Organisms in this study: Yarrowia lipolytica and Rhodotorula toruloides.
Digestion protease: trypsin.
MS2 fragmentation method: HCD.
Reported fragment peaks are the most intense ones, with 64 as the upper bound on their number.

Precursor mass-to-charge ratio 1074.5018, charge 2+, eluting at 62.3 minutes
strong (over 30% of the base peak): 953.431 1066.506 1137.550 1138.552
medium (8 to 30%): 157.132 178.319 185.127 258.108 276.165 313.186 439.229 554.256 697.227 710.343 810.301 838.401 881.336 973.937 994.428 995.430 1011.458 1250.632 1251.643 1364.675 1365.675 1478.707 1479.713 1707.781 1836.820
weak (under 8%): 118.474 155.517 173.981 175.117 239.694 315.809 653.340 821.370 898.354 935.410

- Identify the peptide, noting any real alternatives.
  AIQEC[Nethylmaleimide]NNIALDQGVDYTR
Est. probability: 99%
Lower-ranked matches: nothing close

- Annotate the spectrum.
  175.117 y1 +R, 276.165 y2 +T, 439.229 y3 +Y, 554.256 y4 +D, 710.343 y6 +GV, 838.401 y7 +Q, 953.431 y8 +D, 1066.506 y9 +L, 1137.550 y10 +A, 1250.632 y11 +I, 1364.675 y12 +N, 1478.707 y13 +N, 185.127 b2 +AI, 313.186 b3 +Q, 898.354 b7, 1011.458 b8 +I, 821.370 y7-NH3, 935.410 y8-H2O, 973.937 y16-NH3++, 881.336 b7-NH3, 994.428 b8-NH3, 157.132 a2, 258.108 internal QE, 995.430 b8-NH3 iso1, 1138.552 y10 iso1, 1365.675 y12 iso1, 1479.713 y13 iso1